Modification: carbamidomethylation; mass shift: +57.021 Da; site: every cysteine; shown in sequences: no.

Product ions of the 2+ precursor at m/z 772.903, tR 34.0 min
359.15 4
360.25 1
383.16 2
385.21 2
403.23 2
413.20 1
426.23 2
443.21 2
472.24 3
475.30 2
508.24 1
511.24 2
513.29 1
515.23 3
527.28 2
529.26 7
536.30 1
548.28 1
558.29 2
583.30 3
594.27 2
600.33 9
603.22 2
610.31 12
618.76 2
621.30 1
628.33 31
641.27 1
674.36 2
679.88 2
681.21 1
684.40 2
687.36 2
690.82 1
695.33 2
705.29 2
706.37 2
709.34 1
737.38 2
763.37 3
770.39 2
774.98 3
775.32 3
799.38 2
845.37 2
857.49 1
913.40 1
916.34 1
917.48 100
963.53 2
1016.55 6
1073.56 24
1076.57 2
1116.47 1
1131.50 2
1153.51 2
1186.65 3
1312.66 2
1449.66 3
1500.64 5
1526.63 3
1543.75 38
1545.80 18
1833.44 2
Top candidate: TAADLGVPDFVVNAR
Estimated probability: 90%
Monoisotopic mass: 1543.7995 Da
Protein: Uncharacterized protein (PDIGIT_LOCUS1872, A0A9W4XEF1)
Neutral mass: 1543.791 Da
Labelled peaks:
359.15 4 b(4)
360.25 1 n/a
383.16 2 n/a
385.21 2 internal-DLGV
403.23 2 n/a
413.20 1 n/a
426.23 2 n/a
443.21 2 n/a
472.24 3 b(5)
475.30 2 n/a
508.24 1 n/a
511.24 2 b(6)-H2O
513.29 1 n/a
515.23 3 n/a
527.28 2 n/a
529.26 7 b(6)
536.30 1 n/a
548.28 1 n/a
558.29 2 internal-PDFVV
583.30 3 n/a
594.27 2 n/a
600.33 9 a(7)
603.22 2 n/a
610.31 12 b(7)-H2O
618.76 2 n/a
621.30 1 n/a
628.33 31 b(7)
641.27 1 n/a
674.36 2 n/a
679.88 2 n/a
681.21 1 n/a
684.40 2 n/a
687.36 2 n/a
690.82 1 n/a
695.33 2 n/a
705.29 2 n/a
706.37 2 n/a
709.34 1 n/a
737.38 2 n/a
763.37 3 n/a
770.39 2 n/a
774.98 3 n/a
775.32 3 n/a
799.38 2 n/a
845.37 2 n/a
857.49 1 n/a
913.40 1 n/a
916.34 1 n/a
917.48 100 y(8)
963.53 2 n/a
1016.55 6 y(9)
1073.56 24 y(10)
1076.57 2 n/a
1116.47 1 n/a
1131.50 2 n/a
1153.51 2 n/a
1186.65 3 y(11)
1312.66 2 n/a
1449.66 3 n/a
1500.64 5 n/a
1526.63 3 n/a
1543.75 38 n/a
1545.80 18 n/a
1833.44 2 n/a

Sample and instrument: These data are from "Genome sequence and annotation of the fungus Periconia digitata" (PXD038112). Sample: Periconia digitata. Conditions of this sample: strain: Y3 (CNCM I-4278); material: mycelium. Proteins were cut into peptides with trypsin. Note that the instrument was timsTOF Pro.